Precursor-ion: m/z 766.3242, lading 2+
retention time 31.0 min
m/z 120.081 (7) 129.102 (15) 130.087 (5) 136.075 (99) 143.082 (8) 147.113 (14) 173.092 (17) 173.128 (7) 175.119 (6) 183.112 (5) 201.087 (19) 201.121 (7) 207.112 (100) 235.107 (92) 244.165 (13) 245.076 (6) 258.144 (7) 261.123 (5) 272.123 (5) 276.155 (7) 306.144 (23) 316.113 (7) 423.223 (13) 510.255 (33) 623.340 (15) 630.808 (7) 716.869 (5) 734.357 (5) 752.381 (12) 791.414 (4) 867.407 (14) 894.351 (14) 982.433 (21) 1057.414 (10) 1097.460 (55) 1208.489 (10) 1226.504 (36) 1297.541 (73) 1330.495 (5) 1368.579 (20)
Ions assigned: y1 147.113; y2 276.155; y3 423.223; y4 510.255; y5 623.340; y6 752.381; y7 867.407; y8 982.433; y9 1097.460; y10 1226.504; y11 1297.541; y12 1368.579; b2 235.107; b3 306.144; y1-H2O 129.102; y1-NH3 130.087; y2-H2O 258.144; y10-H2O 1208.489; a2 207.112; int AA 143.082; int AE-CO 173.092; int LS-CO 173.128; int LS-H2O 183.112; int AE 201.087; int LS 201.121; int ED 245.076; int AAE 272.123; int AED 316.113; imm. F 120.081; imm. Y 136.075
Sequences that fit:
  YAAEDDDELSFEK: almost certain
Mods: none
Calculated monoisotopic mass: 1530.6362 Da
Bond coverage: 12 of 12

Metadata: For digestion, trypsin was used. Which fragmentation method? HCD.